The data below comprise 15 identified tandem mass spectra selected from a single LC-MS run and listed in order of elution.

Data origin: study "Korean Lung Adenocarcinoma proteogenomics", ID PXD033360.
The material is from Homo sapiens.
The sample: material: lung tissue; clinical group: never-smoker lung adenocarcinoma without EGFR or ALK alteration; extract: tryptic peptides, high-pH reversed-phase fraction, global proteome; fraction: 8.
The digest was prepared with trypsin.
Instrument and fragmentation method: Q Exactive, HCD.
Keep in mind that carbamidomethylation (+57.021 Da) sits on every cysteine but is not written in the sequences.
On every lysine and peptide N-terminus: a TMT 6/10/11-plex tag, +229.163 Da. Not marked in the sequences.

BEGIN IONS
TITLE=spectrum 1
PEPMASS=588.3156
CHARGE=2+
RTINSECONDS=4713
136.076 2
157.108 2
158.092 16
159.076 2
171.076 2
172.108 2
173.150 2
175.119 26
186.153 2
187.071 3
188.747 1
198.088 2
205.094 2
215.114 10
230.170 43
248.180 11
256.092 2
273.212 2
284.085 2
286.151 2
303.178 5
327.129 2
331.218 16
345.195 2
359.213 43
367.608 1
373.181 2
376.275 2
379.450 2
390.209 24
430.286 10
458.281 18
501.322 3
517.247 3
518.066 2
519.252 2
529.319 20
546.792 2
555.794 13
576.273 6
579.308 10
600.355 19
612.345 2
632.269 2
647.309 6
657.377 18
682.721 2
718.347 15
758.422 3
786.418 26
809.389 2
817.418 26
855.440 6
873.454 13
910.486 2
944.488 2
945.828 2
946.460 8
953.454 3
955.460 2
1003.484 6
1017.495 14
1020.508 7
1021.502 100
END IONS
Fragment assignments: y1-H2O at 157.108; y1-NH3 at 158.092; internal SA at 159.076; y1 at 175.119; internal GE at 187.071; y2-NH3 at 215.114; intact tag at 230.170; y3-NH3 at 286.151; y3 at 303.178; a1 at 331.218; b1 at 359.213; y4-NH3 at 373.181; y4 at 390.209; a2 at 430.286; b2 at 458.281; a3 at 501.322; y5 at 519.252; b3 at 529.319; y6 at 576.273; precursor-H2O²⁺ at 579.308; b4 at 600.355; y7 at 647.309; b5 at 657.377; y8 at 718.347; a6 at 758.422; b6 at 786.418; y9 at 817.418; b7-H2O at 855.440; b7 at 873.454; b8 at 944.488
Assignment: EVAAGESAGR 99%
Bonds covered: 9 of 9
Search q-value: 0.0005
Protein: Chloride intracellular channel protein 6 (CLIC6, Q96NY7)
Taxon: Homo sapiens
Measured neutral mass: 1174.617 Da

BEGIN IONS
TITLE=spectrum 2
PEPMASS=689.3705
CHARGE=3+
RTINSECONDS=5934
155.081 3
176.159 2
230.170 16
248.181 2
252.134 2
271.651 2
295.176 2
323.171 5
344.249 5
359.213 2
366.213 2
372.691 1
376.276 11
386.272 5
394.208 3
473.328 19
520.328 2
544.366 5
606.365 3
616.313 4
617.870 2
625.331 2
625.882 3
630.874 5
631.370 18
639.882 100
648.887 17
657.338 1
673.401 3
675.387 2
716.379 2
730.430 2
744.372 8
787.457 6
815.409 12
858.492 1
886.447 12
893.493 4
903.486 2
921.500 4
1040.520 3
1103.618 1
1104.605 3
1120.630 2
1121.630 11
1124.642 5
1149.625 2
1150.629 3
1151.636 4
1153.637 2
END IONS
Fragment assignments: intact tag at 230.170; internal PGP at 252.134; internal APGP at 323.171; b1 at 359.213; y1 at 376.276; internal PGPAA at 394.208; y2 at 473.328; y3 at 544.366; b3 at 616.313; a4 at 716.379; y5 at 730.430; b4 at 744.372; y6 at 787.457; b5 at 815.409; y7 at 858.492; b6 at 886.447; b8 at 1040.520
Assignment: EQEQAAPGPAAGGEAPK 99%
Bonds covered: 12 of 16
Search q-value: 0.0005
Protein: Brain acid soluble protein 1 (BASP1, P80723)
Taxon: Homo sapiens
Measured neutral mass: 2065.090 Da

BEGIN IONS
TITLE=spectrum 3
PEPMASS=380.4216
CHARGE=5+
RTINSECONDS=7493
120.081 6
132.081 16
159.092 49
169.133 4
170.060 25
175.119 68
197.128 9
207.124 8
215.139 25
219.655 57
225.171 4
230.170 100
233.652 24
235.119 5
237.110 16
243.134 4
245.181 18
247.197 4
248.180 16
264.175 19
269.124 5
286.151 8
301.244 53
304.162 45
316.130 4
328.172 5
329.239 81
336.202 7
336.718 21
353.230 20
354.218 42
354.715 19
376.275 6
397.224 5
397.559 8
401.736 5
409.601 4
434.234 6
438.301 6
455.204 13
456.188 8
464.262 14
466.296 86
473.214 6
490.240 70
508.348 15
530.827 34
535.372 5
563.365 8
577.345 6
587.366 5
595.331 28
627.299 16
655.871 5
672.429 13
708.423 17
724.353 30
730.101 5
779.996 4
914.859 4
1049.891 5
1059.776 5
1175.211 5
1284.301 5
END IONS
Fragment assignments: imm(W) at 159.092; internal PV-CO at 169.133; y1 at 175.119; internal PV at 197.128; internal PH-CO at 207.124; internal LE-CO at 215.139; intact tag at 230.170; b2²⁺ at 233.652; internal PH at 235.119; y3-NH3²⁺ at 237.110; internal LE at 243.134; y2-H2O at 286.151; a1 at 301.244; y2 at 304.162; internal WE at 316.130; b1 at 329.239; internal PVR at 353.230; b7³⁺ at 354.218; b4²⁺ at 354.715; y9³⁺ at 397.224; y9³⁺ isotope at 397.559; a2 at 438.301; b2 at 466.296; y3-NH3 at 473.214; y3 at 490.240; b7²⁺ at 530.827; internal PVRIP at 563.365; b8²⁺ at 587.366; y9²⁺ at 595.331; y4 at 627.299; b4 at 708.423; y5 at 724.353
Assignment: VHLEPVRIPHWER selected as M+1 99%
Bonds covered: 9 of 12
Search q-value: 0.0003
Protein: Carboxypeptidase Q (CPQ, Q9Y646)
Taxon: Homo sapiens
Measured neutral mass: 1897.072 Da (M+1 peak)

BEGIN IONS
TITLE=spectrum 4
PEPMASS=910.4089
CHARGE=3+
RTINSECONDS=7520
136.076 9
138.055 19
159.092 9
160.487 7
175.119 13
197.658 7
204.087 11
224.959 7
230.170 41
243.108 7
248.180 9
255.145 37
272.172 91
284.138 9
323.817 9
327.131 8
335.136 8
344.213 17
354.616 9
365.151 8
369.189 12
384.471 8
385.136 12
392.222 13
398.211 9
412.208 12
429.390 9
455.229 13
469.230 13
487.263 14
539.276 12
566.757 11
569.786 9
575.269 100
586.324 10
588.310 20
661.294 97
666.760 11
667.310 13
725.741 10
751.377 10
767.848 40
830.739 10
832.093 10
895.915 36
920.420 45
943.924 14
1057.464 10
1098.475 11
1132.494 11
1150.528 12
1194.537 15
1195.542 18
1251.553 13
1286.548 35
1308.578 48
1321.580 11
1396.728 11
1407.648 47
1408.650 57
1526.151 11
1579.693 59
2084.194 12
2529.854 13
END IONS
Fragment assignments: imm(Y) at 136.076; imm(W) at 159.092; y1 at 175.119; intact tag at 230.170; y2-NH3 at 255.145; y2 at 272.172; internal PW at 284.138; internal NPD at 327.131; b1 at 344.213; y3-NH3 at 369.189; internal PDGD at 385.136; b4²⁺ at 412.208; b5²⁺ at 469.230; y4 at 487.263; b7-NH3²⁺ at 566.757; b7²⁺ at 575.269; y5 at 588.310; b9²⁺ at 661.294; b3 at 667.310; y6 at 751.377; b12²⁺ at 767.848; b5-NH3 at 920.420; y9 at 1194.537; y9 isotope at 1195.542; y10 at 1251.553; y11 at 1308.578; b9 at 1321.580; y12 at 1407.648; y12 isotope at 1408.650; y14 at 1579.693
Assignment: NYCRNPDGDVGGPWCYTTNPR selected as M+1 99%
Bonds covered: 14 of 20
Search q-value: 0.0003
Protein: Plasminogen (PLG, P00747)
Taxon: Homo sapiens
Measured neutral mass: 2728.205 Da (M+1 peak)

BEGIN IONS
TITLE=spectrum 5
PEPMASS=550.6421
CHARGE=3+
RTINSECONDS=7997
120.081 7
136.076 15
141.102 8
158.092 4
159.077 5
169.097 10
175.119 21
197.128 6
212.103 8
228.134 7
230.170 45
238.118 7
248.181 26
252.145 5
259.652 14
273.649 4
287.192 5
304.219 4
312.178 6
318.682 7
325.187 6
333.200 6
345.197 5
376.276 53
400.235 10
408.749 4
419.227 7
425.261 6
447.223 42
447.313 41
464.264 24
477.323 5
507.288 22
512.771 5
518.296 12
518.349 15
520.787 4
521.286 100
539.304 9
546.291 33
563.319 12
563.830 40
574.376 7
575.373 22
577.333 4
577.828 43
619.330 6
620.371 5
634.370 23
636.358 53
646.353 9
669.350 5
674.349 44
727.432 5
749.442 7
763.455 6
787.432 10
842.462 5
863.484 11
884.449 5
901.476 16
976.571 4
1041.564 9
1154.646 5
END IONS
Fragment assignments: y1-NH3 at 158.092; y1 at 175.119; intact tag at 230.170; b1 at 287.192; y2 at 312.178; y5²⁺ at 318.682; internal NLP at 325.187; a2 at 419.227; y3 at 425.261; b2 at 447.223; a3 at 518.296; y4 at 539.304; b3 at 546.291; y5-NH3 at 619.330; y5 at 636.358; a4 at 646.353; b4 at 674.349; y6 at 749.442; b5 at 787.432; y7 at 863.484; b6-NH3 at 884.449; b6 at 901.476; y8 at 976.571
Assignment: GCVQLNLPNLHR 99%
Bonds covered: 11 of 11
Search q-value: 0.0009
Protein: DNA repair protein complementing XP-C cells (XPC, Q01831)
Taxon: Homo sapiens
Measured neutral mass: 1648.904 Da

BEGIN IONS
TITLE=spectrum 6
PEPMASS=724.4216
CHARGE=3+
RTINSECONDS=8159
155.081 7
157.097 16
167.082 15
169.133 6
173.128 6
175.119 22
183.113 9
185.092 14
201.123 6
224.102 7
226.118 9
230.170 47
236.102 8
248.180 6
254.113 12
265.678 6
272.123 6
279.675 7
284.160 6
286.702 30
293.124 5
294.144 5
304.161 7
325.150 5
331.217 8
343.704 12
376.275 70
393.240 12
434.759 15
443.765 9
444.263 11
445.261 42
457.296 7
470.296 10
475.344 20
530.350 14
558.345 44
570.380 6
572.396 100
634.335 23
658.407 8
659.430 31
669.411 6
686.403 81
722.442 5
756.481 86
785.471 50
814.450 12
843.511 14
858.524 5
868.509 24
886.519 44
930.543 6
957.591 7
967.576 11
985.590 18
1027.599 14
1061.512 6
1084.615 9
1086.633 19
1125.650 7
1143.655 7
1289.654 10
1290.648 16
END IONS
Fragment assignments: internal GP at 155.081; internal PS-CO at 157.097; internal PS-H2O at 167.082; internal VT-CO at 173.128; internal VT-H2O at 183.113; internal PS at 185.092; internal VT at 201.123; intact tag at 230.170; internal PSS-H2O at 254.113; internal PSS at 272.123; internal SPV at 284.160; y3²⁺ at 286.702; b1 at 331.217; y1 at 376.275; b2 at 445.261; y2 at 475.344; a3 at 530.350; b3 at 558.345; y3 at 572.396; a4 at 658.407; y4 at 659.430; b4 at 686.403; y5 at 756.481; b5 at 785.471; y6 at 843.511; a6 at 858.524; b6-H2O at 868.509; b6 at 886.519; y7 at 930.543; a7 at 957.591; b7-H2O at 967.576; b7 at 985.590; y8 at 1027.599; y9 at 1084.615; b8 at 1086.633; b9-H2O at 1125.650; b9 at 1143.655
Assignment: TNIQVTVTGPSSPSPVK selected as M+1 99%
Bonds covered: 16 of 16
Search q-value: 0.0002
Protein: CD109 antigen (CD109, Q6YHK3)
Taxon: Homo sapiens
Measured neutral mass: 2170.243 Da (M+1 peak)

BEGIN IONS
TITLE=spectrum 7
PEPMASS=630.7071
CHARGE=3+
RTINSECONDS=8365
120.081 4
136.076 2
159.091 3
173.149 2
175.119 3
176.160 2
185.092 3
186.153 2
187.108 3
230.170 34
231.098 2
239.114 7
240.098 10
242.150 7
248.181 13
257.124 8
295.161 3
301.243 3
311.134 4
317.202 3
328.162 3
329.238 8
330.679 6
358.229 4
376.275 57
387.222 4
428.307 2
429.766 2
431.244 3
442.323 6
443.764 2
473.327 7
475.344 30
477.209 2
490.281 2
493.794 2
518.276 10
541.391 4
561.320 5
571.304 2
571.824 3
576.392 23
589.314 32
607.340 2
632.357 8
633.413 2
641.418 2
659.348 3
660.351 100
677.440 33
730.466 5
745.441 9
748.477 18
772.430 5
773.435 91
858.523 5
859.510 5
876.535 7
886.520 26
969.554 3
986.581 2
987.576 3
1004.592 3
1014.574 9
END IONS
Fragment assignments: intact tag at 230.170; internal IQ at 242.150; internal QQ at 257.124; b1 at 317.202; internal QQA at 328.162; y1 at 376.275; y6-H2O²⁺ at 429.766; b2 at 431.244; y2 at 475.344; a3 at 490.281; y7-H2O²⁺ at 493.794; b3 at 518.276; a4 at 561.320; b4-H2O at 571.304; y3 at 576.392; b4 at 589.314; a5 at 632.357; b5 at 660.351; y4 at 677.440; y5-H2O at 730.466; a6 at 745.441; y5 at 748.477; b6 at 773.435; y6-H2O at 858.523; y6-NH3 at 859.510; y6 at 876.535; b7 at 886.520; y7-H2O at 986.581; y7 at 1004.592; b8 at 1014.574
Assignment: SNSAALIQQATTVK 99%
Bonds covered: 13 of 13
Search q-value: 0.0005
Protein: Large ribosomal subunit protein uL6 (RPL9, P32969)
Taxon: Homo sapiens
Measured neutral mass: 1889.099 Da

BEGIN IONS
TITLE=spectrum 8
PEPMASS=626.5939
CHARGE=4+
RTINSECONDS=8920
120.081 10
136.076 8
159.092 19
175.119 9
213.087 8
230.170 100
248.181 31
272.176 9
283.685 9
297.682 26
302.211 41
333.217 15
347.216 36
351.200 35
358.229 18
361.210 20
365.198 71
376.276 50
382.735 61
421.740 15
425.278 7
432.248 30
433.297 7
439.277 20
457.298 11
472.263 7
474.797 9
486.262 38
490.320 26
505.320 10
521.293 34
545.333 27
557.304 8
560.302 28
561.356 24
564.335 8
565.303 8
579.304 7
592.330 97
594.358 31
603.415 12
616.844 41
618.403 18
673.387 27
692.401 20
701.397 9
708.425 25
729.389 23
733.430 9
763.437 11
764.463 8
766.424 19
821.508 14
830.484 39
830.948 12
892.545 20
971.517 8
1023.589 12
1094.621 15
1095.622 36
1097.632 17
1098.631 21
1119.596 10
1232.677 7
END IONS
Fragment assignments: imm(Y) at 136.076; imm(W) at 159.092; intact tag at 230.170; y3²⁺ at 302.211; b1 at 358.229; b4²⁺ at 365.198; y1 at 376.276; b5²⁺ at 421.740; b6²⁺ at 486.262; b2 at 521.293; y8²⁺ at 560.302; a3 at 564.335; b7²⁺ at 579.304; b3 at 592.330; y3 at 603.415; y9²⁺ at 616.844; y10²⁺ at 673.387; a4 at 701.397; b4 at 729.389; y11²⁺ at 766.424; y12²⁺ at 830.948; b6 at 971.517; y8 at 1119.596; y9 at 1232.677
Assignment: QYAHLEWLLGNTEDARK selected as M+1 99%
Bonds covered: 11 of 16
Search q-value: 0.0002
Protein: Nuclear exosome regulator NRDE2 (NRDE2, Q9H7Z3)
Taxon: Homo sapiens
Measured neutral mass: 2502.346 Da (M+1 peak)

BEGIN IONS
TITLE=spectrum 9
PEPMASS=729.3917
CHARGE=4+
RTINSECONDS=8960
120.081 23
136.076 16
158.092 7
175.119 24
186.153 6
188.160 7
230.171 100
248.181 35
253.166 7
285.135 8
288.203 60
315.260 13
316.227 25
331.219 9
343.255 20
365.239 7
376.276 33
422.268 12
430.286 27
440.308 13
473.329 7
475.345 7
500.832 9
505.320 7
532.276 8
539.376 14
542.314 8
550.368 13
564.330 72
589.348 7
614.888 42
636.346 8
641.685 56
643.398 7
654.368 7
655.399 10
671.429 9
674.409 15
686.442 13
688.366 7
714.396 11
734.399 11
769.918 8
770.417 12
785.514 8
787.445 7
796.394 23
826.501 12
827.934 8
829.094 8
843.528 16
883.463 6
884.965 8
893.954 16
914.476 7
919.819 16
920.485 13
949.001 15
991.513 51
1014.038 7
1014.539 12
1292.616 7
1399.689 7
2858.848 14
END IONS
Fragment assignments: imm(F) at 120.081; intact tag at 230.171; internal FH at 285.135; a1 at 315.260; y3²⁺ at 316.227; b1 at 343.255; y1 at 376.276; y5²⁺ at 422.268; b2 at 430.286; y2 at 475.345; y7²⁺ at 564.330; y14³⁺ at 641.685; b4 at 674.409; b10²⁺ at 688.366; y10²⁺ at 734.399; y11²⁺ at 769.918; y11²⁺ isotope at 770.417; b5-H2O at 787.445; y5-NH3 at 826.501; b13-NH3²⁺ at 827.934; y5 at 843.528; b14²⁺ at 893.954; b7 at 991.513
Assignment: LSPFMADIRDAPQDFHPDRVK selected as M+1 99%
Bonds covered: 11 of 20
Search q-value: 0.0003
Protein: Filamin-A (FLNA, P21333)
Taxon: Homo sapiens
Measured neutral mass: 2913.538 Da (M+1 peak)

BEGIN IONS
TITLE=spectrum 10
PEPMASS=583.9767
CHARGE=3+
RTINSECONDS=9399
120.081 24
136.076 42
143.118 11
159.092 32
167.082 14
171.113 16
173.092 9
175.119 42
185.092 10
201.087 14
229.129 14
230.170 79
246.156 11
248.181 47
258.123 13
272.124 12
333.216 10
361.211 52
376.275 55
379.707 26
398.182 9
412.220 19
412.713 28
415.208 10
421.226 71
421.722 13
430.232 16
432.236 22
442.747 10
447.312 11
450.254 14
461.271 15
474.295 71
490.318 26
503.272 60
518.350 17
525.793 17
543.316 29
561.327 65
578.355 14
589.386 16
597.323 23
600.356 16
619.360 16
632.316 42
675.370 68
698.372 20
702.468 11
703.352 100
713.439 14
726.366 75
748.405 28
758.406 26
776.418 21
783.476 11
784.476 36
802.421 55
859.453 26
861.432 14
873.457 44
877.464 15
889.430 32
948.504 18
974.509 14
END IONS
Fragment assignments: internal AV-CO at 143.118; imm(W) at 159.092; internal AV at 171.113; internal TA at 173.092; y1 at 175.119; internal AE at 201.087; y2-NH3 at 229.129; intact tag at 230.170; y2 at 246.156; internal AW at 258.123; internal AEA at 272.124; a1 at 333.216; b1 at 361.211; y3-NH3 at 415.208; y3 at 432.236; b2 at 474.295; y4 at 503.272; b3-H2O at 543.316; b3 at 561.327; y5 at 632.316; b4 at 675.370; y6 at 703.352; b5-H2O at 758.406; b5 at 776.418; y7 at 802.421; b6-H2O at 859.453; y8 at 873.457; b6 at 877.464; b7 at 948.504; y9 at 974.509
Assignment: MLSNTTAVAEAWAR 99%
Bonds covered: 13 of 13
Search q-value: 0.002
Protein: Tubulin alpha-1C chain (TUBA1C, Q9BQE3)
Taxon: Homo sapiens
Measured neutral mass: 1748.908 Da

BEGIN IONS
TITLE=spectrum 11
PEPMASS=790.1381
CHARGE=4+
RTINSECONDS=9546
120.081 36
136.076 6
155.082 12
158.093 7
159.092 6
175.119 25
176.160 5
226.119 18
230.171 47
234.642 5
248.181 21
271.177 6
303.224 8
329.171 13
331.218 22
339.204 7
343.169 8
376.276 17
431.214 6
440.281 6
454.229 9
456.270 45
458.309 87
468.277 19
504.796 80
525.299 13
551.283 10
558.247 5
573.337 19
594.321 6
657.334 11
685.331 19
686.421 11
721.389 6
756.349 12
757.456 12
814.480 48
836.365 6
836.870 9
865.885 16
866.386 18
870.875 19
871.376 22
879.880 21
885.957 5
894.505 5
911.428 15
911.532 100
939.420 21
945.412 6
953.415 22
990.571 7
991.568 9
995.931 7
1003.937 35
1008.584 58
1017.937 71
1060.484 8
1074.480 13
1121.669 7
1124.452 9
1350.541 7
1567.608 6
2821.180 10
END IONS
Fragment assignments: imm(F) at 120.081; internal PG at 155.082; y1-NH3 at 158.093; imm(W) at 159.092; y1 at 175.119; internal PGA at 226.119; intact tag at 230.171; b2²⁺ at 234.642; y2-NH3 at 271.177; a1 at 303.224; b1 at 331.218; internal PGAL at 339.204; b4²⁺ at 343.169; a2 at 440.281; internal PGALD at 454.229; y9²⁺ at 456.270; y4 at 458.309; b2 at 468.277; y10²⁺ at 504.796; b3 at 525.299; internal PPGALD at 551.283; y5 at 573.337; a4 at 657.334; b4 at 685.331; y6 at 686.421; b10²⁺ at 756.349; y7 at 757.456; y8 at 814.480; b11²⁺ at 836.365; b11²⁺ isotope at 836.870; b12-H2O²⁺ at 870.875; b12-NH3²⁺ at 871.376; b12²⁺ at 879.880; y9-NH3 at 894.505; b6 at 911.428; y9 at 911.532; b13²⁺ at 953.415; y10-H2O at 990.571; y10-H2O isotope at 991.568; y10 at 1008.584; b14²⁺ at 1017.937; b15²⁺ at 1074.480; y11 at 1121.669
Assignment: THGCPEWREECSFELPPGALDGLLR selected as M+2 99%
Bonds covered: 18 of 24
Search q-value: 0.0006
Protein: Rab11 family-interacting protein 5 (RAB11FIP5, Q9BXF6)
Taxon: Homo sapiens
Measured neutral mass: 3156.523 Da (M+2 peak)

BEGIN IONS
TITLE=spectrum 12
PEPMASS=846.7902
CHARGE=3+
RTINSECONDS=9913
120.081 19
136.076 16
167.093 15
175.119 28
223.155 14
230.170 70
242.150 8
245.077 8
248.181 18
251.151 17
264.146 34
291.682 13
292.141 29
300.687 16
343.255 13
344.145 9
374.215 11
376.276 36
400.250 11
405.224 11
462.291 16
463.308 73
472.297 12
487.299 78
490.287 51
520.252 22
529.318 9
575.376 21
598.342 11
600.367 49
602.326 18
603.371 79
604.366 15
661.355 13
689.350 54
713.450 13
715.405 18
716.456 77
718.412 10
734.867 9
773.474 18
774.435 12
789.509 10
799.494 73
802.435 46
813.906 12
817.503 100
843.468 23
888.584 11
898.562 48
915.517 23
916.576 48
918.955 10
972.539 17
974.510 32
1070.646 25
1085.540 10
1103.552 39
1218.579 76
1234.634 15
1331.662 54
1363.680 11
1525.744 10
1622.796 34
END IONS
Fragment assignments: imm(Y) at 136.076; y1 at 175.119; internal HL-CO at 223.155; intact tag at 230.170; internal QL at 242.150; internal DE at 245.077; internal HL at 251.151; internal PGH at 292.141; y3 at 374.215; internal PGHL at 405.224; a2 at 462.291; y4 at 487.299; b2 at 490.287; internal PGHLD at 520.252; a3 at 575.376; y5 at 602.326; b3 at 603.371; y6 at 715.405; b4 at 716.456; b11²⁺ at 718.412; y12²⁺ at 734.867; a5 at 789.509; b5-H2O at 799.494; b5 at 817.503; y7 at 843.468; b6-H2O at 898.562; b6 at 916.576; y8 at 974.510; b8 at 1070.646; y9-H2O at 1085.540; y9 at 1103.552; y10 at 1218.579; y11 at 1331.662; y13 at 1525.744; y14 at 1622.796
Assignment: PYILTVPGHLDEMQLDIQAR 99%
Bonds covered: 17 of 19
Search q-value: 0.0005
Measured neutral mass: 2537.349 Da

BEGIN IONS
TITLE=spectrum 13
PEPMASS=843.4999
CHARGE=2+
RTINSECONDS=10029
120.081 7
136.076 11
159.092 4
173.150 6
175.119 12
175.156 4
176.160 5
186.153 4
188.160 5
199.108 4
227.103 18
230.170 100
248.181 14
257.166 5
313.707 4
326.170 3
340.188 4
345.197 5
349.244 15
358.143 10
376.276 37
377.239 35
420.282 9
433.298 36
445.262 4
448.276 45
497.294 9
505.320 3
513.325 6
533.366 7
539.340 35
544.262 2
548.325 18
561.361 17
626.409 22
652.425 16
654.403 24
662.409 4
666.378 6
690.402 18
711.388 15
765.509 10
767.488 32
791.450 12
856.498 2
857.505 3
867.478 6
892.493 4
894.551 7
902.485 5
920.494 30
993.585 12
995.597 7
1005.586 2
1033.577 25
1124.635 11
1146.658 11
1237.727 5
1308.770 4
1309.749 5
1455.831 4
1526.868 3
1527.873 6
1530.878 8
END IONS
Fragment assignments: imm(F) at 120.081; imm(Y) at 136.076; intact tag at 230.170; a1 at 349.244; y1 at 376.276; b1 at 377.239; a2 at 420.282; b2 at 448.276; a3 at 533.366; y2 at 539.340; b3 at 561.361; y3 at 652.425; a4 at 662.409; b4 at 690.402; y4 at 765.509; b5 at 791.450; a6 at 892.493; y5 at 894.551; b6-H2O at 902.485; b6 at 920.494; y6 at 995.597; a7 at 1005.586; b7 at 1033.577; y7 at 1124.635; b8 at 1146.658; y8 at 1237.727; y9 at 1308.770
Assignment: FAIETELIYK selected as M+1 99%
Bonds covered: 9 of 9
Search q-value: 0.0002
Protein: ATPase MORC2 (MORC2, Q9Y6X9)
Taxon: Homo sapiens
Measured neutral mass: 1684.985 Da (M+1 peak)

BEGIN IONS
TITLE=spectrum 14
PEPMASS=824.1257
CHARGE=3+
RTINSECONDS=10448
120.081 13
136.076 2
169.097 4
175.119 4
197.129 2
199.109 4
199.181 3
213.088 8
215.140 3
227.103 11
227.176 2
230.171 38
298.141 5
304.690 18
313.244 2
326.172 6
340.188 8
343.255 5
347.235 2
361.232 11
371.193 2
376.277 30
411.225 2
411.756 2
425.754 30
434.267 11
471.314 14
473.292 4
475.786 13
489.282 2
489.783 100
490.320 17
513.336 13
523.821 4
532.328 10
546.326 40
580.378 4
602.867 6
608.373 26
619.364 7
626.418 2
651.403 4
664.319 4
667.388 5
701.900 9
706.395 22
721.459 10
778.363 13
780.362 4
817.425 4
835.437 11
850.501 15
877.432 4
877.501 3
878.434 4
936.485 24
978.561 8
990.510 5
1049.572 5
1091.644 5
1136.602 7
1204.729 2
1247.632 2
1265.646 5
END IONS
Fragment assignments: internal IT-H2O at 197.129; internal LL-CO at 199.181; internal IT at 215.140; internal LL at 227.176; intact tag at 230.171; b3²⁺ at 304.690; b1 at 343.255; b4²⁺ at 361.232; internal LEQ at 371.193; y1 at 376.277; b5²⁺ at 425.754; b2 at 471.314; y2-NH3 at 473.292; b6²⁺ at 489.783; y2 at 490.320; b7²⁺ at 546.326; a3 at 580.378; b8²⁺ at 602.867; b3 at 608.373; y3 at 619.364; b9²⁺ at 667.388; b10-H2O²⁺ at 701.900; y4 at 706.395; b4 at 721.459; y5-H2O at 817.425; y5 at 835.437; b5 at 850.501; y6 at 936.485; b6 at 978.561; y7 at 1049.572; b7 at 1091.644; y8 at 1136.602; b8 at 1204.729; y9-H2O at 1247.632; y9 at 1265.646
Assignment: IQHLEQLLESITESENK selected as M+1 99%
Bonds covered: 16 of 16
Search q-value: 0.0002
Protein: Nesprin-2 (SYNE2, Q8WXH0)
Taxon: Homo sapiens
Measured neutral mass: 2469.355 Da (M+1 peak)

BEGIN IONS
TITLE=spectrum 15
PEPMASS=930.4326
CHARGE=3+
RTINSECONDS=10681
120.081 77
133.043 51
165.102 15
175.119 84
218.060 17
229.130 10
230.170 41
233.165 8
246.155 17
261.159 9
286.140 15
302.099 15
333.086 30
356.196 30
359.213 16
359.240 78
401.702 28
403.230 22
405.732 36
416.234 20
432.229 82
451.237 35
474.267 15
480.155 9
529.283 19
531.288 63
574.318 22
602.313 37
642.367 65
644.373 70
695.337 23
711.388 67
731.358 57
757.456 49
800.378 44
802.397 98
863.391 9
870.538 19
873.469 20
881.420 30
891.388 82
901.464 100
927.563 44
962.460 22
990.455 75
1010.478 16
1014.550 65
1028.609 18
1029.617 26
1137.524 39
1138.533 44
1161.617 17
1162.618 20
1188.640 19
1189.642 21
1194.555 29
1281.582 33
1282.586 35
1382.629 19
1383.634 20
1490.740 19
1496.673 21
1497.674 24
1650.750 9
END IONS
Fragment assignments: imm(F) at 120.081; imm(C(cam)) at 133.043; y1 at 175.119; internal CG at 218.060; y2-NH3 at 229.130; intact tag at 230.170; y2 at 246.155; internal LGD at 286.140; internal GDE at 302.099; internal CGD at 333.086; b1 at 359.213; y3 at 359.240; b2 at 416.234; y4 at 474.267; internal FCGD at 480.155; y5 at 531.288; a3 at 574.318; b3 at 602.313; y6 at 644.373; b4 at 731.358; y7 at 757.456; a5 at 863.391; y8 at 870.538; b5 at 891.388; y9 at 927.563; a6 at 962.460; b6 at 990.455; y10 at 1028.609; y10 isotope at 1029.617; b7 at 1137.524; b7 isotope at 1138.533; y11 at 1188.640; y11 isotope at 1189.642
Assignment: EGWECVFCGDECTGLLLGDLAR selected as M+3 99%
Bonds covered: 18 of 21
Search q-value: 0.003
Protein: Laminin subunit alpha-2 (LAMA2, P24043)
Taxon: Homo sapiens
Measured neutral mass: 2788.276 Da (M+3 peak)